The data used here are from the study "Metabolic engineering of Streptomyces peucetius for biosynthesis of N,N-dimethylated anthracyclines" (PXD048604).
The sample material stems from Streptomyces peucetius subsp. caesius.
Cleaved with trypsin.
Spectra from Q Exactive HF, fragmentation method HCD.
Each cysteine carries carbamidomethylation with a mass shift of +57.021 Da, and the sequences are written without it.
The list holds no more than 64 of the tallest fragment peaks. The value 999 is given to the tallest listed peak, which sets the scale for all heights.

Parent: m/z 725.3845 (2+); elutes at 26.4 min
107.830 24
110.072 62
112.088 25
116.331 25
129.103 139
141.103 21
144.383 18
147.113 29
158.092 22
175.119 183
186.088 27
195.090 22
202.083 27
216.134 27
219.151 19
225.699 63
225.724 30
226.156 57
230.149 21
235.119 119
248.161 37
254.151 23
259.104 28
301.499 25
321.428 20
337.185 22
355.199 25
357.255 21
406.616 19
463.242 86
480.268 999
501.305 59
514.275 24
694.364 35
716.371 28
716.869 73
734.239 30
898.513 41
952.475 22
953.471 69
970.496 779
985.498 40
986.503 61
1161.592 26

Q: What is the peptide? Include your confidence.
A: NSGVRLEVDPHAR
Posterior probability: 0.99

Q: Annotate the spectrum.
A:
110.072,H immonium
112.088,R-NH3 immonium
158.092,y1-NH3
175.119,y1
202.083,b2
235.119,int. PH
259.104,b3
463.242,y4-NH3
480.268,y4
514.275,b5
694.364,y6
716.371,precursor-H2O^2
716.869,precursor-NH3^2
953.471,b9-NH3
970.496,b9